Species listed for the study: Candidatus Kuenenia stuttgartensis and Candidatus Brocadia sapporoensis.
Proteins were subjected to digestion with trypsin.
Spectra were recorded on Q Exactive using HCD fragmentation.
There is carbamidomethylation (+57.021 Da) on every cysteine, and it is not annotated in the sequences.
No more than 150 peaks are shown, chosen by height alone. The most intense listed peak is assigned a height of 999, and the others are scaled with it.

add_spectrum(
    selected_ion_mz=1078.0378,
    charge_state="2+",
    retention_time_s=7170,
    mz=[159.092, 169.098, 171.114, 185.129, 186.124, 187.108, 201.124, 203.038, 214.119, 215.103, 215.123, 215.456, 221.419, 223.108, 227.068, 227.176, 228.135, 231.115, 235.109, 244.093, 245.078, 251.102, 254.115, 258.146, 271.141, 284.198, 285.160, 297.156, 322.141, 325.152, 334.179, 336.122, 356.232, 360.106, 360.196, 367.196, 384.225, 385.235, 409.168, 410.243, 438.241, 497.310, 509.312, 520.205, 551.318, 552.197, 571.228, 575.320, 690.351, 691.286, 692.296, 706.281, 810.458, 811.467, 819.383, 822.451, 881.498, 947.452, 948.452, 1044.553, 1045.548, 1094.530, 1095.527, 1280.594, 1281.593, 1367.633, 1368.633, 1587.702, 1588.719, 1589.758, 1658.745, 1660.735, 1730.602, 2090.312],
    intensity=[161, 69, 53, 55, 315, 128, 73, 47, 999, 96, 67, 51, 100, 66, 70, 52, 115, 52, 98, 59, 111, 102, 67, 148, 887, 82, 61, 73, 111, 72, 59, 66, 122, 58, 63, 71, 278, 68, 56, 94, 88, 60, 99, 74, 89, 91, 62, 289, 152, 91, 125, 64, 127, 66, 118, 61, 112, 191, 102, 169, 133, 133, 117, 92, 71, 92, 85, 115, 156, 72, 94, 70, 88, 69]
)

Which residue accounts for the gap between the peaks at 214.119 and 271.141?
The spacing of 57.022 matches glycine (G), whose residue mass is 57.021.

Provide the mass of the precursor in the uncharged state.
A neutral mass of 2154.061 Da follows from (m/z − 1.00728) × 2.

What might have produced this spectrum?
NVGILAGYSWFGAEDWIEK 99%

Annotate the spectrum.
m/z 214.119: b2
m/z 271.141: b3
m/z 186.124: a2
m/z 575.320: y4
m/z 384.225: b4
m/z 947.452: y8
m/z 159.092: imm. W
m/z 1588.719: y13 iso1
m/z 690.351: y5
m/z 258.146: y2-H2O
m/z 1094.530: y9
m/z 356.232: a4
m/z 819.383: y6
m/z 1095.527: y9 iso1
m/z 1587.702: y13
m/z 245.078: int ED
m/z 251.102: int YS
m/z 948.452: y8 iso1
m/z 1658.745: y14
m/z 1367.633: y11
m/z 1280.594: y10
m/z 551.318: b6-NH3
m/z 1368.633: y11 iso1
m/z 284.198: int GIL
m/z 1281.593: y10 iso1
m/z 367.196: b4-NH3
m/z 227.068: int ED-H2O
m/z 215.123: b2 iso1
m/z 254.115: b3-NH3
m/z 223.108: int YS-CO
m/z 497.310: b5
m/z 185.129: int LA
m/z 171.114: int GI
m/z 227.176: int IL

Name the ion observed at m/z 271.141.
Peak at m/z 271.141, assigned b3: the first 3 residues (NVG), charge 1+.